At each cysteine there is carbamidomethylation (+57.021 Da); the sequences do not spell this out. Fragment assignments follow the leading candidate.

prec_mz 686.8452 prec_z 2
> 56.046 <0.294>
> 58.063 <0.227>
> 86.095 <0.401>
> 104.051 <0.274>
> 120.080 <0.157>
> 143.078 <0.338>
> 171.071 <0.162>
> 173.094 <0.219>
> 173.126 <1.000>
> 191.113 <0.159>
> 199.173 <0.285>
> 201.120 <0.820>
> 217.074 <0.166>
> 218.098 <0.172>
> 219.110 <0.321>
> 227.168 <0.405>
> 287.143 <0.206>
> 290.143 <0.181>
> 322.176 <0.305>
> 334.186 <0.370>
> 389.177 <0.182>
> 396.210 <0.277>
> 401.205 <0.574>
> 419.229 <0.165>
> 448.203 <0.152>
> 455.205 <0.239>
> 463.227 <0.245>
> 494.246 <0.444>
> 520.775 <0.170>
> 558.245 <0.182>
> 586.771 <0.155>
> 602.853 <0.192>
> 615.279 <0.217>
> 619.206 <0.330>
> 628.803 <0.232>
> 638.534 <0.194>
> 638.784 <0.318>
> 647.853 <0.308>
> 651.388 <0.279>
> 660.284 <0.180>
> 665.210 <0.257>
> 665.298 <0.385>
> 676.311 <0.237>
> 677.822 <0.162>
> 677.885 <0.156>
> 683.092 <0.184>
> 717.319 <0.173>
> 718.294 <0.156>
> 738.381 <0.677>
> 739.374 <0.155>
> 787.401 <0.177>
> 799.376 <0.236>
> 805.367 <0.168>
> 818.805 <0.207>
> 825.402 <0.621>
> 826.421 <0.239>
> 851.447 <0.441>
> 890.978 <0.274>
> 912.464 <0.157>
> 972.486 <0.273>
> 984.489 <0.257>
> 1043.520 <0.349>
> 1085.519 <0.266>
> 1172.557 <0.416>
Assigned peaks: 738.381: y6; 825.402: y7 +S; 972.486: y8 +F; 1043.520: y9 +A; 1172.557: y10 +E; 201.120: b2 +TV; 401.205: b4 +EA; 173.126: a2; 86.095: immonium L/I; 120.080: immonium F
Top hit: TVEAFSYLETGR [fairly confident, 90%]
Mods: none; Elemental formula: C61H93N15O21; Calculated monoisotopic mass: 1371.6670 Da; Precursor error: +6.4 ppm; Matched intensity: 29%; Cleavages seen: 5 of 11

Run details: The sample derives from Morus alba. Conditions of this sample: material: suspension culture cells; extract: total protein, phenol extraction, tryptic digest; time: 24 h. Proteolysis was carried out with trypsin. Mass spectrometer 6550 iFunnel Q-TOF LC/MS, fragmentation CID.